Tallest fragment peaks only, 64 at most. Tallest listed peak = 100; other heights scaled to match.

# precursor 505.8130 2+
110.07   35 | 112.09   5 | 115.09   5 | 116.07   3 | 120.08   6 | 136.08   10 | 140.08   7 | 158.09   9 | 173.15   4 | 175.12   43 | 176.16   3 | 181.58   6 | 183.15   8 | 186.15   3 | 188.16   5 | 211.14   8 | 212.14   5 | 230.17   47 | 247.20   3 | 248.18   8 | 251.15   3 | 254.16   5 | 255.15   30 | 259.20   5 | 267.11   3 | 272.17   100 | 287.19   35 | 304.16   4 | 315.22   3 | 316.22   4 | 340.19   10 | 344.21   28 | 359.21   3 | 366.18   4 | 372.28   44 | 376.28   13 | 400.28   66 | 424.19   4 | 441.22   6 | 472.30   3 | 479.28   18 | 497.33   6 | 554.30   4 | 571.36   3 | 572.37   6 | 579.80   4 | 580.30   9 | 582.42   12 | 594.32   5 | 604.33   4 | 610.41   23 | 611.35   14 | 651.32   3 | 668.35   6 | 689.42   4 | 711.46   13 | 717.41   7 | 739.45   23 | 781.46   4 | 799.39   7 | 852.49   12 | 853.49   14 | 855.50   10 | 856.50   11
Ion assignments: 112.09 = imm(R-NH3), 158.09 = y1-NH3, 175.12 = y1, 183.15 = internal-IP-CO, 211.14 = internal-IP, 230.17 = cleaved tag, 254.16 = y2-H2O, 255.15 = y2-NH3, 259.20 = a1, 272.17 = y2, 287.19 = b1, 340.19 = internal-PLE, 372.28 = a2, 400.28 = b2, 497.33 = b3, 582.42 = a4, 594.32 = y5-NH3, 610.41 = b4, 611.35 = y5, 711.46 = a5, 739.45 = b5
Ranked matches:
#1 (tmt)-GIPLEPR - 0.99
PTMs: a TMT 6/10/11-plex tag on the N-terminus; Molecular formula: C43[13C]4H80N11[15N]O12; Theoretical neutral mass: 1009.6123 Da; Share of listed intensity explained: 63%; Bond coverage: 6 of 6; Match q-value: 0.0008; Protein: Low-density lipoprotein receptor-related protein 1B (Lrp1b, Q9JI18); Protein positions: 1891-1897; Order not fixed by the main ion series: none
Likely also present: (tmt)-NYPIMNLHER, 3+, precursor 505.94. Ions: 304.16 = y2, 441.22 = y3, 554.30 = y4, 604.33 = b3, 668.35 = y5, 717.41 = b4, 799.39 = y6

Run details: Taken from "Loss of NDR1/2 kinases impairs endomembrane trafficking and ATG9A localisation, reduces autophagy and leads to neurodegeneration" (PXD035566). Taxon: Mus musculus. Sample details: strain: C57BL/6J background; material: hippocampus; time: postnatal day 20; extract: total proteome (phospho-enrichment flow-through), high-pH reversed-phase fraction; tmt mix: 5 control and 5 Ndr1/2 double knockout hippocampi; fraction: high-pH fraction 4. Digestion: trypsin. The measurements used Orbitrap Eclipse as the mass spectrometer and HCD for fragmentation.